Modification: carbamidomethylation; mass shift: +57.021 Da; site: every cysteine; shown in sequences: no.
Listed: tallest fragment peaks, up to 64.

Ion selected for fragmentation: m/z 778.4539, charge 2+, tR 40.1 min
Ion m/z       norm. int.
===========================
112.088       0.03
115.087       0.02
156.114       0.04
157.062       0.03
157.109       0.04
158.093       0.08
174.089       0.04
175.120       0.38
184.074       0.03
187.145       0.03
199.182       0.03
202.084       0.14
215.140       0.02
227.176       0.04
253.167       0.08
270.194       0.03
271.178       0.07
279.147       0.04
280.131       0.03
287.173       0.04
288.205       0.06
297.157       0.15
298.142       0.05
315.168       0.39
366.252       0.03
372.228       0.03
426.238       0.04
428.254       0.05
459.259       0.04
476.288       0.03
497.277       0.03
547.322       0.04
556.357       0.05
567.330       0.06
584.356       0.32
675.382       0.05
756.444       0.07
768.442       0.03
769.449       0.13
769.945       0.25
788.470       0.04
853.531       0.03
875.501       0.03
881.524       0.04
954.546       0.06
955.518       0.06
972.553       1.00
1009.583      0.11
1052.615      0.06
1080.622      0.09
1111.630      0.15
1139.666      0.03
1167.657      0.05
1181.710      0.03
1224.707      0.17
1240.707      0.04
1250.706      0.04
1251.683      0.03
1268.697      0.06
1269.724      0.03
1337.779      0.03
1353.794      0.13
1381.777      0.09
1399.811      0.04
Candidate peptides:
1. NSILRPSLQASTLR (99%)
Modified residues: none
Elemental formula: C66H118N22O21
Calculated mass: 1554.8842 Da
Precursor error: +5.8 ppm
Explained intensity: 90%
Bond coverage: 12 of 13
Source protein: Glutathione hydrolase 5 proenzyme (GGT5, P36269)
Protein's organism: Homo sapiens
Neutral mass: 1554.893 Da
Ions assigned: 112.088 (imm. R-NH3), 157.109 (y1-H2O), 158.093 (y1-NH3), 174.089 (a2), 175.120 (y1), 184.074 (b2-H2O), 187.145 (int. TL-CO), 199.182 (int. IL-CO), 202.084 (b2), 215.140 (int. TL), 227.176 (int. IL), 270.194 (y2-H2O), 271.178 (y2-NH3), 287.173 (a3), 288.205 (y2), 297.157 (b3-H2O), 298.142 (b3-NH3), 315.168 (b3), 372.228 (y3-NH3), 426.238 (int. PSLQ), 428.254 (b4), 459.259 (y4-NH3), 476.288 (y4), 497.277 (int. PSLQA), 547.322 (y5), 556.357 (a5), 567.330 (b5-NH3), 584.356 (b5), 675.382 (y6), 768.442 (b7), 769.449 (precursor-H2O^2+), 769.945 (precursor-NH3^2+), 788.470 (y7), 853.531 (a8), 875.501 (y8), 881.524 (b8), 954.546 (y9-H2O), 955.518 (y9-NH3), 972.553 (y9), 1009.583 (b9), 1080.622 (b10), 1111.630 (y10-NH3), 1139.666 (a11), 1167.657 (b11), 1224.707 (y11-NH3), 1240.707 (a12), 1251.683 (b12-NH3), 1268.697 (b12), 1353.794 (a13), 1381.777 (b13)

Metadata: Origin (species): Homo sapiens. Tandem mass spectra were obtained by HCD.